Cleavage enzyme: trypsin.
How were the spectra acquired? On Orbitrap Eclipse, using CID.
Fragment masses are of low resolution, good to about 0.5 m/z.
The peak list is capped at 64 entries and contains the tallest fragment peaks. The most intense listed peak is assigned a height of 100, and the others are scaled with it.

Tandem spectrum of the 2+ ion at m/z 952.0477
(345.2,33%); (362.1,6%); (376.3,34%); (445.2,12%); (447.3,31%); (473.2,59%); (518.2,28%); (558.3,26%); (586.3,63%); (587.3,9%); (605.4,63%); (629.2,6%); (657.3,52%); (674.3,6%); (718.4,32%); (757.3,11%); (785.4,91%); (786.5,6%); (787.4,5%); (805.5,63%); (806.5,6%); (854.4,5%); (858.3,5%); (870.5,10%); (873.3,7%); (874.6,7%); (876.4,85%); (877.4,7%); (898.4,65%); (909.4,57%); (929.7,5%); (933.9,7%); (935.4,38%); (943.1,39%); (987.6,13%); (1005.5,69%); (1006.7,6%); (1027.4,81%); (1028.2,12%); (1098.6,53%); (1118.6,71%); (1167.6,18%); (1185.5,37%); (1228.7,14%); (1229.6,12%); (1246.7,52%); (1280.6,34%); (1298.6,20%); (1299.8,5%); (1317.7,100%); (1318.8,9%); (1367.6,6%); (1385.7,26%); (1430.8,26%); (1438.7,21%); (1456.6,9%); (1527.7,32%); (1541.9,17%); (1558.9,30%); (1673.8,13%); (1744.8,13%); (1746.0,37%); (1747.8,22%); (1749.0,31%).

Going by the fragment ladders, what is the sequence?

The precursor is at m/z 952.0477, its charge is 2+, and its neutral mass is 1902.081 Da.

The y-ion series, read from the C-terminus, with a start of 19.018 (water plus a proton):
y1 376.3: +357.3 = K(+229.16)
y2 447.3: +71.0 = A
y3 518.2: +70.9 = A
y4 605.4: +87.2 = S
y5 718.4: +113.0 = L/I
y6 805.5: +87.1 = S
y7 876.4: +70.9 = A
y8 1005.5: +129.1 = E
y9 1118.6: +113.1 = L/I
y10 1246.7: +128.1 = Q
y11 1317.7: +71.0 = A
y12 1430.8: +113.1 = L/I
y13 1558.9: +128.1 = Q
Difference between MH+ and the last y ion: 344.2 = D with the terminal +229.16

b series, N-terminal residue first, counted from a proton (1.007):
b1 345.2: +344.2 = D with the terminal +229.16
b2 473.2: +128.0 = Q
b3 586.3: +113.1 = L/I
b4 657.3: +71.0 = A
b5 785.4: +128.1 = Q
b6 898.4: +113.0 = L/I
b7 1027.4: +129.0 = E
b8 1098.6: +71.2 = A
b9 1185.5: +86.9 = S
b10 1298.6: +113.1 = L/I
b11 1385.7: +87.1 = S
b13 1527.7: +142.0 = a gap consistent with A + A
Final b -> MH+ less water: 357.4 = K(+229.16)

Sequence matched: (tmt)-DQIAQLEASLSAAK(tmt) (theoretical mass 1902.083 Da). The mass differences alone cannot distinguish L from I.

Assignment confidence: very strong, 99%
Fragment ions: 345.2 b1, 376.3 y1, 445.2 a2, 447.3 y2, 473.2 b2, 518.2 y3, 558.3 a3, 586.3 b3, 605.4 y4, 629.2 a4, 657.3 b4, 718.4 y5, 757.3 a5, 785.4 b5, 786.5 b5 isotope, 805.5 y6, 806.5 y6 isotope, 870.5 a6, 876.4 y7, 877.4 y7 isotope, 898.4 b6, 943.1 parent-H2O 2+, 987.6 y8-H2O, 1005.5 y8, 1006.7 y8 isotope, 1027.4 b7, 1028.2 b7 isotope, 1098.6 b8, 1118.6 y9, 1167.6 b9-H2O, 1185.5 b9, 1228.7 y10-H2O, 1229.6 y10-H2O isotope, 1246.7 y10, 1298.6 b10, 1317.7 y11, 1318.8 y11 isotope, 1367.6 b11-H2O, 1385.7 b11, 1430.8 y12, 1438.7 b12-H2O, 1527.7 b13, 1541.9 y13-NH3, 1558.9 y13